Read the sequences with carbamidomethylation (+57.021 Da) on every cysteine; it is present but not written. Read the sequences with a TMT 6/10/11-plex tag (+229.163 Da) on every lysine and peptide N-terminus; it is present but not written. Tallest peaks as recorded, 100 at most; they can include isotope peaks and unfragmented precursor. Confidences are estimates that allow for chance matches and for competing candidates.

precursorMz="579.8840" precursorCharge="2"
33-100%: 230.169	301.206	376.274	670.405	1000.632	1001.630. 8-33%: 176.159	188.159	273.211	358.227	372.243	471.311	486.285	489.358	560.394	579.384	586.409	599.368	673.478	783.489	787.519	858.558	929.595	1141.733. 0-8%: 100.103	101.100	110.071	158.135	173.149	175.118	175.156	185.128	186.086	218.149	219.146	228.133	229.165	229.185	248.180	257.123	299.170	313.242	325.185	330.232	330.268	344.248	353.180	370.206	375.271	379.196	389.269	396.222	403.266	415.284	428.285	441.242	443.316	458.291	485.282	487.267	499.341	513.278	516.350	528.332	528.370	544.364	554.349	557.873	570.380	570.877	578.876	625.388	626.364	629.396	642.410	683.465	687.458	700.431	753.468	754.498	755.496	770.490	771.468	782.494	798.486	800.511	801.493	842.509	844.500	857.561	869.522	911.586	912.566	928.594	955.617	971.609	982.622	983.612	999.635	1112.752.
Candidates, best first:
1. AANLAIK (prob. 0.99)
Molecular formula: C47[13C]8H97N11[15N]2O13; Intensity explained: 56%; Neutral mass: 1157.753 Da; Stretches of unproven order: none
Marked peaks: 185.13 [internal LA] | 186.09 [internal AN] | 228.13 [internal NL] | 230.17 [cleaved tag] | 273.21 [a1] | 299.17 [internal ANL] | 301.21 [b1] | 344.25 [a2] | 370.21 [internal ANLA] | 372.24 [b2] | 376.27 [y1] | 458.29 [a3] | 486.29 [b3] | 489.36 [y2] | 560.39 [y3] | 570.88 [parent-H2O 2+] | 599.37 [b4] | 642.41 [a5] | 670.41 [b5] | 673.48 [y4] | 755.50 [a6] | 770.49 [y5-NH3] | 783.49 [b6] | 787.52 [y5] | 858.56 [y6]

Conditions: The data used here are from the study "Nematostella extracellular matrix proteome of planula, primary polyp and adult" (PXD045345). This one is from Nematostella vectensis. Sample conditions: material: decellularized mesoglea (extracellular matrix). The peptides come from proteins digested with trypsin. Data acquired on Q Exactive.